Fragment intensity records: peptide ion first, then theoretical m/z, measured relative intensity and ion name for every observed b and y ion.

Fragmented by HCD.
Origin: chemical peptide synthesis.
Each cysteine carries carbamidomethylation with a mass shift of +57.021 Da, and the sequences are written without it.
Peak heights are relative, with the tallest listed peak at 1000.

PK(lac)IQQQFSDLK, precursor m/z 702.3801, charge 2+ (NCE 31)
147.113=663 y1;
260.197=486 y2;
298.176=1000 b2;
334.192=45 b5++;
375.224=100 y3;
398.222=83 b6++;
411.260=342 b3;
462.256=193 y4;
471.756=15 b7++;
539.319=131 b4;
609.324=130 y5;
629.327=3 b10++;
653.854=29 y10++;
667.377=78 b5;
737.383=115 y6;
795.436=111 b6;
865.441=172 y7;
942.504=36 b7;
993.500=259 y8;
1029.536=40 b8;
1106.584=429 y9;
1144.563=99 b9;
1306.700=99 y10

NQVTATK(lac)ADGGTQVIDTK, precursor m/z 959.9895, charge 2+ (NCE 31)
147.113=63 y1;
243.109=1000 b2;
248.160=217 y2;
342.177=494 b3;
363.187=225 y3;
443.225=153 b4;
476.271=193 y4;
514.262=42 b5;
575.340=81 y5;
608.794=3 b12++;
615.310=29 b6;
652.838=10 y12++;
703.398=57 y6;
789.404=1 y15++;
804.446=28 y7;
815.426=30 b7;
838.939=3 y16++;
861.468=49 y8;
886.463=13 b8;
918.489=147 y9;
1001.490=30 b9;
1033.516=173 y10;
1058.511=13 b10;
1104.553=317 y11;
1216.580=8 b12;
1304.669=145 y12;
1344.639=1 b13;
1405.717=151 y13;
1476.754=82 y14;
1577.802=129 y15;
1676.870=36 y16

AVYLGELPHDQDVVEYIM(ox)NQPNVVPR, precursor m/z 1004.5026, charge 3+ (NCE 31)
171.113=167 b2;
175.119=265 y1;
272.172=1000 y2;
334.176=187 b3;
341.206=48 y6++;
371.240=624 y3;
447.260=61 b4;
470.309=5 y4;
504.282=12 b5;
535.774=9 y9++;
584.352=57 y5;
633.324=28 b6;
669.820=11 b12++;
673.848=9 y11++;
681.404=643 y6;
719.354=68 b13++;
738.369=44 y12++;
809.463=191 y7;
833.410=49 b15++;
837.438=6 y14++;
843.461=56 b8;
914.941=57 b16++;
923.506=213 y8;
971.483=200 b17++;
1070.541=229 y9;
1102.022=19 b19++;
1133.550=126 y19++;
1166.052=65 b20++;
1183.625=75 y10;
1214.578=4 b21++;
1223.605=24 b11;
1283.124=38 y22++;
1321.134=35 b23++;
1338.632=44 b12;
1339.666=44 y23++;
1346.688=64 y11;
1370.668=21 b24++;
1421.197=9 y24++;
1437.701=74 b13;
1475.731=24 y12;
1536.769=53 b14;
1574.800=18 y13;
1665.812=88 b15;
1941.959=5 b17

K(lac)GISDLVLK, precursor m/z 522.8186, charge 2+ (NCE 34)
147.113=593 y1;
258.145=621 b2;
260.197=590 y2;
359.265=181 y3;
371.229=447 b3;
393.224=26 b7++;
458.261=113 b4;
472.349=196 y4;
573.288=163 b5;
587.376=115 y5;
674.408=661 y6;
686.372=166 b6;
785.440=80 b7;
787.492=480 y7;
844.514=1000 y8